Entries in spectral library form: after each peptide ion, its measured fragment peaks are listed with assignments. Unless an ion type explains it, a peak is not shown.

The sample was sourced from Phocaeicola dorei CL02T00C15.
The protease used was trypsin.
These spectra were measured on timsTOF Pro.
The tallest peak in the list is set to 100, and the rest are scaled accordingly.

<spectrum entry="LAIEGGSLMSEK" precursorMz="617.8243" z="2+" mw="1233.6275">
<mz_values>363.188 469.217 494.228 525.766 607.314 694.344 751.370 808.387 919.417 937.429 1050.517 1121.547</mz_values>
<intensity_values>16 7 17 8 6 9 24 100 16 41 12 7</intensity_values>
<ann>"y3" "y9^2+" "y4" "y10^2+" "y5" "y6" "y7" "y8" "y9-18" "y9" "y10" "y11"</ann>
</spectrum>
Certainty: firm, 99%

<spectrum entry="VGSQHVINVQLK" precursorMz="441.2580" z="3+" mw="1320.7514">
<mz_values>260.195 342.176 370.242 371.223 409.714 410.180 418.227 464.264 475.794 481.251 487.322 509.247 531.316 539.823 583.331 601.365 602.842 603.340 611.850 714.450 813.519 835.443 950.572</mz_values>
<intensity_values>19 11 10 28 26 46 11 15 44 36 21 53 19 14 19 38 10 17 100 71 55 26 23</intensity_values>
<ann>"y2" "int NVQ" "y3-18" "y3-17" "b8-17^2+" "int GSQH" "b8^2+" "int HVIN" "y8^2+" "a5" "y4" "b5" "y9-17^2+" "y9^2+" "y10^2+" "y5" "y11-18^2+" "y11-17^2+" "y11^2+" "y6" "y7" "b8" "y8"</ann>
</spectrum>
Certainty: firm, 99%